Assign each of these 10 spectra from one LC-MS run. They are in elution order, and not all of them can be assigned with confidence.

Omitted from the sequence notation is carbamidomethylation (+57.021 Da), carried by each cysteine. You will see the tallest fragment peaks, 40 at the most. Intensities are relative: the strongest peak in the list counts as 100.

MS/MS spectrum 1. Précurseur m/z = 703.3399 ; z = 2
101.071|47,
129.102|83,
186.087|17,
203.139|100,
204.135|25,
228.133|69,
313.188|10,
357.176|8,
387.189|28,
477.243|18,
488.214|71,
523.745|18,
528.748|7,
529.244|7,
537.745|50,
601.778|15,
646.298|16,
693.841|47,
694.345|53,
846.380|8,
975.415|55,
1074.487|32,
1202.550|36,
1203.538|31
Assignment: GQKGM(+15.99)QAEEVQIA with an M+1 precursor - secure, 99%
Cleavages seen: 6 of 12 | Protein match: Cold shock protein CapB (capB, Q88NV5) | Precursor neutral mass: 1404.665 Da (M+1 peak)
Peak annotations: immonium Q 101.071 | b2 186.087 | y2 203.139 | internal VQ 228.133 | y3-H2O 313.188 | internal EVQ 357.176 | b9++ 488.214 | b10-H2O++ 528.748 | b10++ 537.745 | b11++ 601.778 | b6 646.298 | parent-H2O++ 693.841 | parent-H2O++ 13C 694.345 | b8 846.380 | b9 975.415 | b10 1074.487 | b11 1202.550

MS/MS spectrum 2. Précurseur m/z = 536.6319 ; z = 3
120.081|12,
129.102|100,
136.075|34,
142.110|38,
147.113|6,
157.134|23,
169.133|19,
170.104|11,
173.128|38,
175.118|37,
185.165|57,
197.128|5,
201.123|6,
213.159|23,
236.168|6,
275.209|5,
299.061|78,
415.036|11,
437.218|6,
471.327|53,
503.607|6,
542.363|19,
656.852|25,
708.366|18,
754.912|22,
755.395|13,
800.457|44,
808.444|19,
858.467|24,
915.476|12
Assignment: VPVHFIN(+0.98)EEAPVKK - secure, 99%
Error: +1.2 ppm | Cleavages seen: 9 of 13 | Protein match: Large ribosomal subunit protein bL25 (rplY, Q88PX7) | Precursor neutral mass: 1606.874 Da
Peak annotations: immonium F 120.081 | y1-H2O 129.102 | y1 147.113 | a2 169.133 | b2 197.128 | y4++ 236.168 | y2 275.209 | y4 471.327 | y13+++ 503.607 | y5 542.363 | y11++ 656.852 | y13++ 754.912 | y7 800.457 | b7 808.444 | y8 915.476

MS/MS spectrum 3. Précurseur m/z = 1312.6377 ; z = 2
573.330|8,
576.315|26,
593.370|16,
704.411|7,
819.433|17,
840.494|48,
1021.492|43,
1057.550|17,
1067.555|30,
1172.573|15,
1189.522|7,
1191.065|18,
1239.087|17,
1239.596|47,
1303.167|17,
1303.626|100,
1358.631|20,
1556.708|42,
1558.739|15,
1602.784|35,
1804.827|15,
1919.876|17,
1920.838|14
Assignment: NKYGIKDSDAFTTDQNTMSFLVK with an M+1 precursor - probable, 90%
Cleavages seen: 9 of 22 | Protein match: Nucleoside-specific outer membrane channel protein Tsx (PP_4293, Q88F07) | Precursor neutral mass: 2623.261 Da (M+1 peak)
Peak annotations: b5 576.315 | y5 593.370 | b6 704.411 | b7 819.433 | b9 1021.492 | y9 1067.555 | y21++ 1191.065 | b22++ 1239.087 | b11 1239.596 | parent-NH3++ 1303.626 | b14 1556.708 | y14 1602.784 | y16 1804.827 | y17 1919.876

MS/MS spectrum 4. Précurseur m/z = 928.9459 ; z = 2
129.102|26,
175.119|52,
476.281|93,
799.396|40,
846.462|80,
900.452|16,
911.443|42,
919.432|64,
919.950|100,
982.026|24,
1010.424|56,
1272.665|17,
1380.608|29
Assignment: EEGRFEFDGVVDSITR with an M+1 precursor - probable, 90%
Cleavages seen: 4 of 15 | Protein match: Nucleoside triphosphate pyrophosphohydrolase (mazG, Q88MB7) | Precursor neutral mass: 1855.877 Da (M+1 peak)
Peak annotations: y1 175.119 | y4 476.281 | y14++ 799.396 | y8 846.462 | parent-H2O++ 919.432 | parent-NH3++ 919.950 | b8 1010.424 | b12 1380.608

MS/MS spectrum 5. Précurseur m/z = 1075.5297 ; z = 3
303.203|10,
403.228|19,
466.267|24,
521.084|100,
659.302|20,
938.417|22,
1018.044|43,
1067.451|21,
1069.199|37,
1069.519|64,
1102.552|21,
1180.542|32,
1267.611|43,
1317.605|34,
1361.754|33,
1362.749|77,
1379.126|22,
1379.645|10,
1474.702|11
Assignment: FKGTAGQSFGVWNAGGLNLHLEGDANDYVGK with an M+2 precursor - uncertain, 40%; else FKGTAGQSFGVWNAGGLN(+0.98)LHLEGDANDYVGK with an M+1 precursor - outside chance, 10%; else FKGTAGQSFGVWN(+0.98)AGGLNLHLEGDANDYVGK with an M+1 precursor - outside chance, 5%; else something else - uncertain, 45%
A deamidated peptide is hard to tell from a heavier isotope of the unmodified one.
Precursor neutral mass: 3223.567 Da (M+2 peak)
Peak annotations for the leading candidate: y3 303.203 | y4 466.267 | y12++ 659.302 | y9 938.417 | y10 1067.451 | parent-NH3+++ 1069.199 | y11 1180.542 | y12 1317.605

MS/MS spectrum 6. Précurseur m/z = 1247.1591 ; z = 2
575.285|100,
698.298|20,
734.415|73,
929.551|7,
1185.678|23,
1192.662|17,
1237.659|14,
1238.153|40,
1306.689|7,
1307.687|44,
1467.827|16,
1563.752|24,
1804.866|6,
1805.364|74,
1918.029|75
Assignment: ALPGKVPADHQANLGTAAEALGAYR with an M+2 precursor - uncertain, 40%; else something else - uncertain, 60%
Precursor neutral mass: 2492.304 Da (M+2 peak)
Peak annotations: parent-NH3++ 1237.659 | parent-NH3++ 13C 1238.153 | y13 1306.689 | y13 13C 1307.687

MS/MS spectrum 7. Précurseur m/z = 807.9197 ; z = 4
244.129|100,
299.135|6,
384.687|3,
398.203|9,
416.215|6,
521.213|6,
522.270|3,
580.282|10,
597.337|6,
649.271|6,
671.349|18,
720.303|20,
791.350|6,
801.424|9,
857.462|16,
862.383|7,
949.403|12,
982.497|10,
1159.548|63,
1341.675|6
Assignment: AIENIEKSVLDELVVTNTVPLSAAAQACDR with an M+2 precursor - favoured, 70%; else AIENIEKSVLDELVVTN(+0.98)TVPLSAAAQACDR with an M+1 precursor - outside chance, 20%
A deamidated peptide is hard to tell from a heavier isotope of the unmodified one.
Protein match: Ribose-phosphate pyrophosphokinase (prs, Q88PX6) | Precursor neutral mass: 3227.650 Da (M+2 peak)
Peak annotations for the leading candidate: internal VTNT 416.215 | y4 521.213 | y11++ 580.282 | y5 649.271 | b12++ 671.349 | y6 720.303 | y7 791.350 | y8 862.383 | y9 949.403 | y11 1159.548 | b12 1341.675

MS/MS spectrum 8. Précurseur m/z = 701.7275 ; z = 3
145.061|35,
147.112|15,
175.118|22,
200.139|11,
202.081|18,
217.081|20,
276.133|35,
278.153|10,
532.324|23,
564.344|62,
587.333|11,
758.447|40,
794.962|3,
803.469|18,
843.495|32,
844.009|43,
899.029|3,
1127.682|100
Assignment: SGGSQGIGFAIPVKLALEVMK with an M+1 precursor - probable, 90%
Cleavages seen: 8 of 20 | Protein match: Quality control serine endoprotease DegS (degS, Q88NB1) | Precursor neutral mass: 2102.161 Da (M+1 peak)
Peak annotations: b2 145.061 | y1 147.112 | b3 202.081 | internal GFA 276.133 | y2 278.153 | y10++ 564.344 | y14++ 758.447 | y7 803.469 | y16++ 843.495 | y10 1127.682

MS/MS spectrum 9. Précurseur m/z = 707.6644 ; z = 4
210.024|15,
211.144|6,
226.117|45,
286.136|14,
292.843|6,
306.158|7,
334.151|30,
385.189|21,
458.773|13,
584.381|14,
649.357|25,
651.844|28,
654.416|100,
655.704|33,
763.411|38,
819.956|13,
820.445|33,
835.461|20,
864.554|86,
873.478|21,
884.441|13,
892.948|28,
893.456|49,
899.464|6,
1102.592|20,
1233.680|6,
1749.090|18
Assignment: KGIELIPLPQVIYFIADHKYVTLR with an M+1 precursor - probable, 90%
Cleavages seen: 6 of 23 | Protein match: Positive alginate biosynthesis regulatory protein (algR, Q88RE6) | Precursor neutral mass: 2826.628 Da (M+1 peak)
Peak annotations: y7++ 458.773 | b6 654.416 | y12++ 763.411 | y13++ 819.956 | b8 864.554 | y9 1102.592

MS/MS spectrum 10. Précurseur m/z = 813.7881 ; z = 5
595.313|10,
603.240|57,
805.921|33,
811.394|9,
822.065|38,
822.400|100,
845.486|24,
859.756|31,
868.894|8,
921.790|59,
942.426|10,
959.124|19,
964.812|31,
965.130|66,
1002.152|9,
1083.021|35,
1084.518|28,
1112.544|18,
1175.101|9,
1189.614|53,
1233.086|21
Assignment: MQDLDPIETQEWLDALESVLDKEGEDRAHYLM(+15.99)TR with an M+2 precursor - probable, 90%
Cleavages seen: 10 of 33 | Protein match: Pyruvate dehydrogenase E1 component (aceE, Q88QZ5) | Precursor neutral mass: 4063.904 Da (M+2 peak)
Peak annotations: b5 603.240 | y13++ 811.394 | y21+++ 822.065 | y21+++ 13C 822.400 | y22+++ 859.756 | y14++ 868.894 | y23+++ 921.790 | b8 942.426 | y24+++ 964.812 | y18++ 1083.021 | y20++ 1175.101

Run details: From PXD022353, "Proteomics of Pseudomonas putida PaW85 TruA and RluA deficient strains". Origin (species): Pseudomonas putida KT2440. Sample details: strain: PaW85 (KT2440 isogenic); material: whole cells; genotype: truA deletion; medium: M9 glucose + casamino acids; time: mid-log phase. The digestion used trypsin. The instrument was LTQ Orbitrap XL.